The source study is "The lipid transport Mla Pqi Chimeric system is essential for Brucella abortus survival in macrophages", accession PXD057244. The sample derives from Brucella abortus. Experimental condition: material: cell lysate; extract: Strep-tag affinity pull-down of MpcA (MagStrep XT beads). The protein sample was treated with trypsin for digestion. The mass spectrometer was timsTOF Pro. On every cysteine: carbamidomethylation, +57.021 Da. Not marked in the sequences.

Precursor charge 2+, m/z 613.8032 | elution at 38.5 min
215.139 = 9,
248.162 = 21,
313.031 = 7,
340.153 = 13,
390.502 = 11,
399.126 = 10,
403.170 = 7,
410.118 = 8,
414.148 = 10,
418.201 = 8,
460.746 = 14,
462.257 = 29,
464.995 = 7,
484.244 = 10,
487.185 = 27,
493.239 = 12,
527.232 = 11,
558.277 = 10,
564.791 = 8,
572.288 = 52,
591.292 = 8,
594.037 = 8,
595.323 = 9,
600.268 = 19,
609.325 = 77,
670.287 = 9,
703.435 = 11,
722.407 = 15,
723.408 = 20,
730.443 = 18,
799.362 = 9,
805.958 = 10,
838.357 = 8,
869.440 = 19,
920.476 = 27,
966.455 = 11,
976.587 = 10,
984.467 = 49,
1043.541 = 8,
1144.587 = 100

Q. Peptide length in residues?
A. Residue count: 10.

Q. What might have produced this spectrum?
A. EIDM[Oxidation]LFDVTK
Reliability: firm

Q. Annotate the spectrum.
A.
mz,ion
248.162,y2
462.257,y4
609.325,y5
722.407,y6
869.440,y7
984.467,y8
920.476,y8-CH4SO
966.455,y8-H2O
340.153,b3-H2O
487.185,b4-H2O
600.268,b5-H2O
215.139,a2

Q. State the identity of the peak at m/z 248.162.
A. m/z: 248.162 | Ion: y2 | Description: the last 2 residues (TK), charge 1+

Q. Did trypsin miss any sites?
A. None present.